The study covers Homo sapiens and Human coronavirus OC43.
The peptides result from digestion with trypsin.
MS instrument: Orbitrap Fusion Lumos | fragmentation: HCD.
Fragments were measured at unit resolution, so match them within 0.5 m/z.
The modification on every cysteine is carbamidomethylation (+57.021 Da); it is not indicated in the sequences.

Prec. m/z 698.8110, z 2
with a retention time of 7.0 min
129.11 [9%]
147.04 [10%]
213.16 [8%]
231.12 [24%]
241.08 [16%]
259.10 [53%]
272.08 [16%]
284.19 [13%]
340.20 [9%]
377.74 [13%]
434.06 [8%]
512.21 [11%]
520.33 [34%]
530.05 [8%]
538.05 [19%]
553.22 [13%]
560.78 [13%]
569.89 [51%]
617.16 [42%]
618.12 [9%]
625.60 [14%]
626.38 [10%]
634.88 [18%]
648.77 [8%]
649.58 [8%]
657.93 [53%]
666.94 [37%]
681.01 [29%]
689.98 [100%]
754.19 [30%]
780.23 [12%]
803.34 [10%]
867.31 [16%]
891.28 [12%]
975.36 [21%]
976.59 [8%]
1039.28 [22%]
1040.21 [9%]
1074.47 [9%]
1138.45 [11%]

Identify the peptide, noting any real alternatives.
EEVGDLHGEM[Oxidation]HK
Confidence: 99%

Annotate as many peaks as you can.
- 147.04: y1
- 231.12: a2
- 241.08: b2-H2O
- 259.10: b2
- 284.19: y2
- 340.20: b3-H2O
- 377.74: y6++
- 434.06: y7++
- 512.21: b5-H2O
- 520.33: y9++
- 530.05: b5
- 560.78: y10-H2O++
- 569.89: y10++
- 617.16: y5
- 618.12: y5 M+1
- 689.98: prec-H2O++
- 754.19: y6
- 780.23: b7
- 867.31: y7
- 1039.28: y9
- 1040.21: y9 M+1
- 1138.45: y10

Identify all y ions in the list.
y1, y2, y5, y6, y7, y9 and y10.